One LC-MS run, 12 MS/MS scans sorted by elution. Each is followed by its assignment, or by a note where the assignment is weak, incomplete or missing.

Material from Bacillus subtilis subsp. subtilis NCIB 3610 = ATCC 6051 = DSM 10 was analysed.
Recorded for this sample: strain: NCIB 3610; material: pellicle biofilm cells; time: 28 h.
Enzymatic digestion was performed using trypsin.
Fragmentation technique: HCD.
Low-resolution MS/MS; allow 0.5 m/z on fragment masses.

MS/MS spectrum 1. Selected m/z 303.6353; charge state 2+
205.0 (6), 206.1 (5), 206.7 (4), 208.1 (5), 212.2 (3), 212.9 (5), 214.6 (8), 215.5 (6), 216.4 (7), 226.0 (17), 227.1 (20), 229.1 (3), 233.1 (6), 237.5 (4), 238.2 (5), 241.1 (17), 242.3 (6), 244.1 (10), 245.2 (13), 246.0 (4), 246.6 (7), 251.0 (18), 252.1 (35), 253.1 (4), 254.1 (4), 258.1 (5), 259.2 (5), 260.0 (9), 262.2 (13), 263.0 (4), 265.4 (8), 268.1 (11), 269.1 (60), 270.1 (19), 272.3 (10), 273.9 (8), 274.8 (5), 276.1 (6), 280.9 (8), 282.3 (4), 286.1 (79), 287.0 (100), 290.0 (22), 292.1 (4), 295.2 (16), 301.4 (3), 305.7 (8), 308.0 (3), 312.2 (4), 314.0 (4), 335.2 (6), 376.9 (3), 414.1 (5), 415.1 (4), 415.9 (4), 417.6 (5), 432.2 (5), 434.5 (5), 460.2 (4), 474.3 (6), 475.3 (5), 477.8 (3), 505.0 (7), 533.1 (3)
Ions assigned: nothing assigned
Proposed peptide: none found

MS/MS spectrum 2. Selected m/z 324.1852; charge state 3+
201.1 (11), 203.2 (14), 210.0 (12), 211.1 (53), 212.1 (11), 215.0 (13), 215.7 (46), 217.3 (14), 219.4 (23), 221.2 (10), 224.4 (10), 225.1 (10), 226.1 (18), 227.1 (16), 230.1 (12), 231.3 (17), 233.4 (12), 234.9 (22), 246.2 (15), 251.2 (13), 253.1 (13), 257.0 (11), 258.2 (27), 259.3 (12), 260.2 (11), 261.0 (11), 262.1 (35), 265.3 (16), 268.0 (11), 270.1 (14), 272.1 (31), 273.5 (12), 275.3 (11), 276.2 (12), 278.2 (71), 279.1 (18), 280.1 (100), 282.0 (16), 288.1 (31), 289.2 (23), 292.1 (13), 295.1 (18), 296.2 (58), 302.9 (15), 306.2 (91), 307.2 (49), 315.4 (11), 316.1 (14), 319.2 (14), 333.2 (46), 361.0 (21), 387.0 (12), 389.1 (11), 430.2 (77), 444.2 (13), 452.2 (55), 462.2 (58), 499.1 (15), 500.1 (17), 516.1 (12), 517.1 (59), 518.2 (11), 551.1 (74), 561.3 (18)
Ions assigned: nothing assigned
Proposed peptide: none found

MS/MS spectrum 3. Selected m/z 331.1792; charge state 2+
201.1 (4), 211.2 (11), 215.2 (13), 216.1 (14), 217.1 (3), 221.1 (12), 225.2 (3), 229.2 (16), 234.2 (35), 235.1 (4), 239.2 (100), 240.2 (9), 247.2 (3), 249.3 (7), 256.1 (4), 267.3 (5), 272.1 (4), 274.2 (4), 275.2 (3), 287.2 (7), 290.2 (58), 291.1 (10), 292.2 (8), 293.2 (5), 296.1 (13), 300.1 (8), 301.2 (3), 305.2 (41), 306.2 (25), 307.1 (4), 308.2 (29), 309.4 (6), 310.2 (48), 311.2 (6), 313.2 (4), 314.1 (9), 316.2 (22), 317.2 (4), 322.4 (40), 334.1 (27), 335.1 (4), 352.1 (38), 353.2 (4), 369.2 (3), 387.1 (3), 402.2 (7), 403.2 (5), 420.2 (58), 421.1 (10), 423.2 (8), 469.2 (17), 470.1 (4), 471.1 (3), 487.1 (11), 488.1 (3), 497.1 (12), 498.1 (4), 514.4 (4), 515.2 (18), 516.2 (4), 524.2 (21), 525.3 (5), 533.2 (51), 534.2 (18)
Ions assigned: 234.2 y2 +SK, 305.2 y3 +A, 420.2 y4 +D, 533.2 y5 +L, 515.2 b6, 216.1 y2-H2O, 402.2 y4-H2O, 497.1 b6-H2O, 322.4 parent-H2O++, 421.1 y4 iso1, 498.1 b6-H2O iso1, 534.2 y5 iso1
Proposed peptide: GALDASK
Posterior probability: 90%
Mass error: -0.6 ppm
Bond coverage: 5 of 6
Protein: Glucose-6-phosphate isomerase (pgi, P80860)

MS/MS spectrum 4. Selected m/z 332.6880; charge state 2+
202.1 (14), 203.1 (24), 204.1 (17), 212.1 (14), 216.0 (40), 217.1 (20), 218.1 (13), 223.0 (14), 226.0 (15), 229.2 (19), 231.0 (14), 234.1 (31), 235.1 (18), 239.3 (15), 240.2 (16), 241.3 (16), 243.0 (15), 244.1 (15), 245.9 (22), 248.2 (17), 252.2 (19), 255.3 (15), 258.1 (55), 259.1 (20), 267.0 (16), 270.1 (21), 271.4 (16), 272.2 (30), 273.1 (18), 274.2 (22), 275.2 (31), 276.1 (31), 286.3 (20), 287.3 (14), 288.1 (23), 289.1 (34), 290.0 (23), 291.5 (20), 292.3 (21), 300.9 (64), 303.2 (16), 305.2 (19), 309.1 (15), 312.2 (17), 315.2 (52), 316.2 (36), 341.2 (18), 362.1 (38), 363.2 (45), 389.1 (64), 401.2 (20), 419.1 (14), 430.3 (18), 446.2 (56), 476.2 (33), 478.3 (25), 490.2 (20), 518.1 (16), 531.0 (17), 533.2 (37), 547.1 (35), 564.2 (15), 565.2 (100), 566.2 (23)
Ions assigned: nothing assigned
Proposed peptide: unidentified

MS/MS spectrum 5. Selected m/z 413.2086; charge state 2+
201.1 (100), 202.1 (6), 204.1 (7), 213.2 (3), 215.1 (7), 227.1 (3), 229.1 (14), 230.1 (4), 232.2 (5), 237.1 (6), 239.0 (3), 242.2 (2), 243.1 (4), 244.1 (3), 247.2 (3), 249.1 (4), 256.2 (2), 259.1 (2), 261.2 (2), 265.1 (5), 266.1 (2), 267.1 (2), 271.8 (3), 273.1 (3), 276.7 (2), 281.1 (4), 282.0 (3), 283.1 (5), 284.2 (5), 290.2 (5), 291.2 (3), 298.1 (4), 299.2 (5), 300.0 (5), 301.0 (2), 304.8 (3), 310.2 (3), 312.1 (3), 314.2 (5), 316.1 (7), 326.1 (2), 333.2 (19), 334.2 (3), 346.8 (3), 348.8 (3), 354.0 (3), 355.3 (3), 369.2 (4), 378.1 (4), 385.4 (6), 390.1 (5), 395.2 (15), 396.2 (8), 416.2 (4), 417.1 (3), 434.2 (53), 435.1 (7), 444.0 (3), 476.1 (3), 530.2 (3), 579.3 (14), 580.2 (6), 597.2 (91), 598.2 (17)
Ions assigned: 232.2 y2 +GR, 333.2 y3 +T, 434.2 y4 +T, 597.2 y5 +Y, 229.1 b2 +DL, 416.2 y4-H2O, 579.3 y5-H2O, 201.1 a2, 435.1 y4 iso1, 598.2 y5 iso1
Proposed peptide: DLYTTGR
Posterior probability: 90%
Mass error: -0.2 ppm
Bond coverage: 4 of 6
Protein: Aminopyrimidine aminohydrolase (tenA, P25052)

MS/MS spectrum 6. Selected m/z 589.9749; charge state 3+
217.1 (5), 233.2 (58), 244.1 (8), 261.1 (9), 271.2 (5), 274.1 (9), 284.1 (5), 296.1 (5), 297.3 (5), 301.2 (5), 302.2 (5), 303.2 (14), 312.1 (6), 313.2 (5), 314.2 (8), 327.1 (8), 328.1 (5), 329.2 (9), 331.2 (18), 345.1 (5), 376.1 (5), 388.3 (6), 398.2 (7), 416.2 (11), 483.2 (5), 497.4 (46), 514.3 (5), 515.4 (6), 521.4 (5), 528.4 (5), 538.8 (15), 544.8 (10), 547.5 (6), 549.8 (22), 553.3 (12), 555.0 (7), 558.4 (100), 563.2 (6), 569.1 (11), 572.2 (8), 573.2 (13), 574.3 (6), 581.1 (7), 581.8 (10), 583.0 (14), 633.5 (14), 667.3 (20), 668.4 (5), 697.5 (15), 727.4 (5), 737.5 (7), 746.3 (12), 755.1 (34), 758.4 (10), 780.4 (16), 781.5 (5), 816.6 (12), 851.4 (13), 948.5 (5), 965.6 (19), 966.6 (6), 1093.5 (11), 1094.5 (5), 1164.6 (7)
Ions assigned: nothing assigned
Proposed peptide: no reliable match

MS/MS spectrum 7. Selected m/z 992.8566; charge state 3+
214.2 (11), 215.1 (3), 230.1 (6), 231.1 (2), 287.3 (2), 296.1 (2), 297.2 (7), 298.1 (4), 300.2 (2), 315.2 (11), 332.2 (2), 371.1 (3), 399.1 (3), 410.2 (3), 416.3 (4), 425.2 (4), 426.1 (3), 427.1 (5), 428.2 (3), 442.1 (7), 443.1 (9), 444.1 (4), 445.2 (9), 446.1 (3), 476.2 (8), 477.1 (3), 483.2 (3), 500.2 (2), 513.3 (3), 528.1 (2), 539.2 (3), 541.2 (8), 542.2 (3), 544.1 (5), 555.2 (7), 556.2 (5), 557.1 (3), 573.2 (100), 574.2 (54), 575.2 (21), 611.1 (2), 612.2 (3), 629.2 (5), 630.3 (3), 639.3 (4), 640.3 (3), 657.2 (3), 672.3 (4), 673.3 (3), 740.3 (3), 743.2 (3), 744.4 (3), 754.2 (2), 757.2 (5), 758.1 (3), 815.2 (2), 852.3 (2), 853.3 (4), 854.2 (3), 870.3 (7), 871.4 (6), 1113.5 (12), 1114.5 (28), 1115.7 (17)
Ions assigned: nothing assigned
Proposed peptide: no confident match

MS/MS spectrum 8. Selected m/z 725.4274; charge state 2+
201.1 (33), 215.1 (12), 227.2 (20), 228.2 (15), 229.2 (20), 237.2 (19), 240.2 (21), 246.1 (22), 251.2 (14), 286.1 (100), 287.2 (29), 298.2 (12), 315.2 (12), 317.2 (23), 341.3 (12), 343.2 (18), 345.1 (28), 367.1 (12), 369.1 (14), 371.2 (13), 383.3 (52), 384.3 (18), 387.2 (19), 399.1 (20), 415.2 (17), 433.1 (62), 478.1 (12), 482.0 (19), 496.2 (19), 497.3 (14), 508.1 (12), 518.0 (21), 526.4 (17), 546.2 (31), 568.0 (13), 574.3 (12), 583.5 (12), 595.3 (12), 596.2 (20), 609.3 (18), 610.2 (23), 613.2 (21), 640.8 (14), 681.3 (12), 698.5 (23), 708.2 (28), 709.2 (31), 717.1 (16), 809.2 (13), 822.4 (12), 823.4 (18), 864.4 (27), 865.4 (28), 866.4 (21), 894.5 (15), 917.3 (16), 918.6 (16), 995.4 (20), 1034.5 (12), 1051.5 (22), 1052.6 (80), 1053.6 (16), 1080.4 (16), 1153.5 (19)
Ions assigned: nothing assigned
Proposed peptide: not identified

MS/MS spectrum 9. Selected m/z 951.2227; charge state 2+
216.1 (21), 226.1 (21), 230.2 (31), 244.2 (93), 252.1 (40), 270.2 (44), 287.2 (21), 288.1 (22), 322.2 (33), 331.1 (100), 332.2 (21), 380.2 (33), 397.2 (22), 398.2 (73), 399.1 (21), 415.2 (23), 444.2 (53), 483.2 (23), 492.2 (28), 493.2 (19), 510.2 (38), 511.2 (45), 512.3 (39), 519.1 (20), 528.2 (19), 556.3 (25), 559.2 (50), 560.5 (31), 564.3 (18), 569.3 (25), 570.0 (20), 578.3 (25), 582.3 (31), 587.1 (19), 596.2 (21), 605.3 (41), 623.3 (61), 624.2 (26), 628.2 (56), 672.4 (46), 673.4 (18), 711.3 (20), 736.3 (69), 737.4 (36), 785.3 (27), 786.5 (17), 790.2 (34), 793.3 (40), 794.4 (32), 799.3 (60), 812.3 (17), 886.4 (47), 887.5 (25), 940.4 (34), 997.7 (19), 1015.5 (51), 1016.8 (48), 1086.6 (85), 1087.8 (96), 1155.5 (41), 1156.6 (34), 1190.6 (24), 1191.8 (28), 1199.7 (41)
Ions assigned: nothing assigned
Proposed peptide: unassigned

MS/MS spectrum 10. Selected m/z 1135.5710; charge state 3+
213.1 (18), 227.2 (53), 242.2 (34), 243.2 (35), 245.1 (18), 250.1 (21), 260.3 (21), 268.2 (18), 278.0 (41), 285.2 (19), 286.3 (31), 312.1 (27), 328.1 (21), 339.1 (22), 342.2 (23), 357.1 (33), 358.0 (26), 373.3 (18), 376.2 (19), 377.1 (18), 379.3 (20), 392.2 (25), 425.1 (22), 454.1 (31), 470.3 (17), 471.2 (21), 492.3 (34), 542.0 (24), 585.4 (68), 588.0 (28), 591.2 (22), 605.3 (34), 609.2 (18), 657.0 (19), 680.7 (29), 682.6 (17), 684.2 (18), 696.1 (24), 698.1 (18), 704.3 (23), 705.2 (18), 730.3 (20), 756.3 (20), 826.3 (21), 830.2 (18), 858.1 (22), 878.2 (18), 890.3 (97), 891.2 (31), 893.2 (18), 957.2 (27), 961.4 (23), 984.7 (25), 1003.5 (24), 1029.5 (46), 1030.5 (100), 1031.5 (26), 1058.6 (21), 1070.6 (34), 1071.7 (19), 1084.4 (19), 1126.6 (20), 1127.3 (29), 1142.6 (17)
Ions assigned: nothing assigned
Proposed peptide: none found

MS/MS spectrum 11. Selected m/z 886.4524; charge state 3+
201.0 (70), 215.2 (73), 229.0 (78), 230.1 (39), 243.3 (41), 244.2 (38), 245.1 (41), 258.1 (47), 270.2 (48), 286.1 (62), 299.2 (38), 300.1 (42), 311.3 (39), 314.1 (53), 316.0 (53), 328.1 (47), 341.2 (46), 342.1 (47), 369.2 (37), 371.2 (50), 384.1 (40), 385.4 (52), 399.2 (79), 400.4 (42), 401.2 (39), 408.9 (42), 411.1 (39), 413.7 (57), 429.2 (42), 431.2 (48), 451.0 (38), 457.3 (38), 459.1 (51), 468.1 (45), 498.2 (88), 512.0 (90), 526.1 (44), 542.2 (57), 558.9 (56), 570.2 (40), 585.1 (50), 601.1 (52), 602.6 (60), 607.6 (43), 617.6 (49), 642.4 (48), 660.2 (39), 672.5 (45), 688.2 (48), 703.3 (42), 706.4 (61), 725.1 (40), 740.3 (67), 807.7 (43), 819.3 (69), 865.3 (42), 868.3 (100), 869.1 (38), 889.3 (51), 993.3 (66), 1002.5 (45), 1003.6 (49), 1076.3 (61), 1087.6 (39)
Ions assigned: nothing assigned
Proposed peptide: unidentified

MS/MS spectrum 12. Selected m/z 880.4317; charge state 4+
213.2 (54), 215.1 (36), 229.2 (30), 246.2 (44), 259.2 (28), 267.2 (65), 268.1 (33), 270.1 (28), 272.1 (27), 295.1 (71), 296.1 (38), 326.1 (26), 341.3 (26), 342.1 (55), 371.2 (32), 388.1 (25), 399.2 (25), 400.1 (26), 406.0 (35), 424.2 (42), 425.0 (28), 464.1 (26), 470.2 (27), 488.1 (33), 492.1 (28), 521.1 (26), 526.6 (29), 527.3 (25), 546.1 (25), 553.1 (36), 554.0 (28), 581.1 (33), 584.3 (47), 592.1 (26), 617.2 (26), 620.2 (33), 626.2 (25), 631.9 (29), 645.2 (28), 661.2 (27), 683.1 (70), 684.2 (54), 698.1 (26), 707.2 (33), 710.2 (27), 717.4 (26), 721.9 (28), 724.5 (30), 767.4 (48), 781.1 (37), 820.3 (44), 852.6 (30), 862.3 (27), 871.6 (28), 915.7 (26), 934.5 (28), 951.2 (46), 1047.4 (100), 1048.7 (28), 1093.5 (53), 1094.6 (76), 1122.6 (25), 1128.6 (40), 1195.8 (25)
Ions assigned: nothing assigned
Proposed peptide: unassigned